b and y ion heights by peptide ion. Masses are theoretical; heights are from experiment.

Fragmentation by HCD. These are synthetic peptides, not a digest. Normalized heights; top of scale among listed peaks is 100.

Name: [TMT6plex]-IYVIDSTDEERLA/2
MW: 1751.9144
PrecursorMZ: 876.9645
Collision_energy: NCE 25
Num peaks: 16
343.25 56 b1
359.24 16 y3
488.28 29 y4
506.32 27 b2
605.39 35 b3
617.33 44 y5
718.47 23 b4
775.90 27 b11++
832.44 43 b12++
833.50 100 b5
920.43 95 y8
1035.46 19 y9
1136.60 34 b8
1148.54 19 y10
1265.65 16 b9
1410.67 38 y12

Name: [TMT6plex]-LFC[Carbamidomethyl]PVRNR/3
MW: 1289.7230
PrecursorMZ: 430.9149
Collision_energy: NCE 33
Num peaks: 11
175.12 46 y1
289.16 15 y2
321.20 15 y5++
343.25 62 b1
401.21 8 y6++
474.75 38 y7++
490.32 100 b2
501.79 15 b6++
558.81 23 b7++
641.38 8 y5
650.35 38 b3

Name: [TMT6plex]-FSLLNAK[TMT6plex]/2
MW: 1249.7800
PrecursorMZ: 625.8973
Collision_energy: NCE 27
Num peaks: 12
376.28 82 y1
377.24 97 b1
447.31 29 y2
464.27 48 b2
561.36 86 y3
577.35 100 b3
674.44 79 y4
690.44 70 b4
787.52 29 y5
804.48 19 b5
874.56 98 y6
875.52 46 b6

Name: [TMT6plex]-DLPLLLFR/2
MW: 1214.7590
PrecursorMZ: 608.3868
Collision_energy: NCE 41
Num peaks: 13
175.12 79 y1
322.19 13 y2
345.20 100 b1
435.27 9 y3
458.28 73 b2
548.36 8 y4
555.33 21 b3
661.44 4 y5
668.42 98 b4
758.49 39 y6
781.50 57 b5
871.58 70 y7
894.59 12 b6

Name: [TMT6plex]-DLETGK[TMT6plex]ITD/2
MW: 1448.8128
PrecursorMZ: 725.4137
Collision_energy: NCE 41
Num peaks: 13
235.09 2 y2
345.20 100 b1
458.28 30 b2
551.83 44 b6++
587.32 61 b3
608.37 12 b7++
658.89 6 b8++
688.37 19 b4
705.43 6 y4
745.39 17 b5
863.50 17 y6
992.55 8 y7
1105.63 10 y8

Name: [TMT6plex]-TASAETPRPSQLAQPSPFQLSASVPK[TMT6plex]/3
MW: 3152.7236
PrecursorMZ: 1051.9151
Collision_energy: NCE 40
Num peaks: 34
331.22 9 b1
376.28 15 y1
402.26 7 b2
473.33 100 y2
489.29 7 b3
522.29 2 b8++
560.32 6 b4
572.40 6 y3
659.43 6 y4
678.36 4 b11++
689.37 14 b5
730.47 5 y5
734.90 5 b12++
770.42 9 b13++
790.41 12 b6
817.50 8 y6
834.45 20 b14++
882.98 3 b15++
926.49 10 b16++
930.58 3 y7
1043.57 2 b8
1048.55 4 b18++
1058.64 1 y8
1112.58 5 b19++
1169.12 2 b20++
1212.64 2 b21++
1227.65 1 b10
1291.67 1 b23++
1302.76 1 y10
1355.71 1 b11
1468.80 2 b12
1539.83 3 b13
1667.89 6 b14
1851.98 1 b16

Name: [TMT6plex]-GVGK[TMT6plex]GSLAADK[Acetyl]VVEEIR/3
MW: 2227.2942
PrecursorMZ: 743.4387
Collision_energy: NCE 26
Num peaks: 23
175.12 8 y1
288.20 29 y2
386.26 3 b2
417.25 7 y3
472.80 4 b6++
529.34 10 b7++
564.86 14 b8++
600.38 9 b9++
645.36 3 y5
657.89 47 b10++
742.95 100 b11++
744.43 34 y6
792.48 16 b12++
842.01 8 b13++
906.54 15 b14++
914.53 15 y7
922.03 5 y15++
971.06 32 b15++
971.56 26 y16++
1027.60 5 b16++
1029.56 5 y8
1100.59 3 y9
1171.63 4 y10